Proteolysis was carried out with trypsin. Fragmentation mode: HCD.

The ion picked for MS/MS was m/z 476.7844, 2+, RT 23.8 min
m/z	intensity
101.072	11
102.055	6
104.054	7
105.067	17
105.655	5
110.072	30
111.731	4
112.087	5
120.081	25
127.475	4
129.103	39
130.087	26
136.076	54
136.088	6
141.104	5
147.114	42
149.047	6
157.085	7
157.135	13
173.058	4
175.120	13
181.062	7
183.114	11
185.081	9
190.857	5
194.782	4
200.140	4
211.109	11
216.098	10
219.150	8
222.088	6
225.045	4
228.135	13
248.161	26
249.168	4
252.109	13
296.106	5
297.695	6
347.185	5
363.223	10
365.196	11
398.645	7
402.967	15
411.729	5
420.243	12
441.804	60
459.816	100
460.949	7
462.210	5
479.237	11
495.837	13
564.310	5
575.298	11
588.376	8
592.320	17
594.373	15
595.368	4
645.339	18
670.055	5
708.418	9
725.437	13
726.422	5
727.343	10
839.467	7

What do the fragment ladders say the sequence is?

The uncharged mass of the precursor at m/z 476.7844 (2+) is 951.554 Da.

y ladder as read from the C-terminus, with water plus a proton (19.018) as the base:
y1 147.114: +128.096 = K
y2 248.161: +101.047 = T
y 588.376: +340.215 = unidentified residues
y 725.437: +137.061 = H
y 839.467: +114.030 = N
Subtract the last y ion from the whole peptide (MH+): 113.09 = L/I

Start at 1.007 (a proton) and follow the b series from the N-terminus:
b2 228.135: +227.128 = tentatively A + R, or L/I + N, or Q + V, order unknown
b3 365.196: +137.061 = H
b4 479.237: +114.041 = N
b5 592.320: +113.083 = L/I
From the last b ion to the whole peptide (MH+ - H2O): 342.23 = unidentified residues

Between the cleavages of b 592.320 and y 248.161, by the precursor mass: 113.09 = L/I

The matched peptide reads LNHNLITK and has a calculated mass of 951.550 Da. The steps do not tell L from I, so the letters chosen there are not shown by the ladders.

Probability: 99%
Labelled peaks: 147.114 -> y1 +K, 248.161 -> y2 +T, 588.376 -> y5 +NLI, 725.437 -> y6 +H, 363.223 -> y6++, 839.467 -> y7 +N, 420.243 -> y7++, 228.135 -> b2 +LN, 365.196 -> b3 +H, 479.237 -> b4 +N, 592.320 -> b5 +L, 129.103 -> y1-H2O, 130.087 -> y1-NH3, 708.418 -> y6-NH3, 411.729 -> y7-NH3++, 211.109 -> b2-NH3, 347.185 -> b3-H2O, 462.210 -> b4-NH3, 575.298 -> b5-NH3, 200.140 -> a2, 110.072 -> immonium H